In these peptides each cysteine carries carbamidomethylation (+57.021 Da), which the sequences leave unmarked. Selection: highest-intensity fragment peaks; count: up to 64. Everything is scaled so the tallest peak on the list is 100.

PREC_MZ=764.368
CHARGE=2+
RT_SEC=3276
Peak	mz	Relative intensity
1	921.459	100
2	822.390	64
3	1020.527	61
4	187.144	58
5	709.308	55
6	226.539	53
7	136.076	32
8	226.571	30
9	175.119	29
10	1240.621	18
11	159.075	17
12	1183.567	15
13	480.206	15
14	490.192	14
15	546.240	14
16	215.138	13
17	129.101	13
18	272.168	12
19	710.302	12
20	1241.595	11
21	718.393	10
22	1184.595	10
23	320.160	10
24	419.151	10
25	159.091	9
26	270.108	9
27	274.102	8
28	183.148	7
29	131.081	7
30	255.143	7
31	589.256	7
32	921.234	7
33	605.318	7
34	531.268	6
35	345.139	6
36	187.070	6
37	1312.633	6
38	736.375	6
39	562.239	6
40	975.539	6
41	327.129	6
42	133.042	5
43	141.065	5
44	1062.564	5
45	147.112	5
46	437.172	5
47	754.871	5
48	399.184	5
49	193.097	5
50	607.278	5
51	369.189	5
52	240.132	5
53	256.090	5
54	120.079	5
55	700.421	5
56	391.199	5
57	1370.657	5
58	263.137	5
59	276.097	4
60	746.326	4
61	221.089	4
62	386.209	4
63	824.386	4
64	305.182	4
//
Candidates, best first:
#1 ASEGYVVIYCNPR: 99%
Modified residues: only the fixed ones | Molecular formula: C67H102N18O21S | Intensity explained: 58% | Bonds covered: 11 of 12 | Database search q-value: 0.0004 | Source protein: Dipeptidyl aminopeptidase/acylaminoacyl peptidase (Ferpe_1527, H9UDK2) | Protein's organism: Fervidobacterium pennivorans | Neutral mass: 1526.721 Da | Termini: one end was not made by the enzyme
Annotation: 131.081 is a(2); 133.042 is imm C(cam); 136.076 is imm Y; 141.065 is b(2)-18; 159.075 is b(2); 175.119 is y(1); 187.070 is internal EG; 193.097 is internal GY-28; 221.089 is internal GY; 255.143 is y(2)-17; 256.090 is internal SEG-18; 263.137 is internal YV; 270.108 is b(3)-18; 272.168 is y(2); 274.102 is internal SEG; 320.160 is internal GYV; 327.129 is b(4)-18; 345.139 is b(4); 369.189 is y(3)-17; 386.209 is y(3); 490.192 is b(5)-18; 546.240 is y(4); 589.256 is b(6)-18; 607.278 is b(6); 709.308 is y(5); 822.390 is y(6); 921.459 is y(7); 1020.527 is y(8); 1240.621 is y(10)

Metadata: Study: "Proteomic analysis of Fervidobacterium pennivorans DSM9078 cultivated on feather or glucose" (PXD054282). Material from Fervidobacterium pennivorans DSM 9078 was analysed. Sample conditions: strain: DSM 9078; genome: CP003260. Proteolysis was carried out with trypsin. Data acquired on Orbitrap Exploris 480.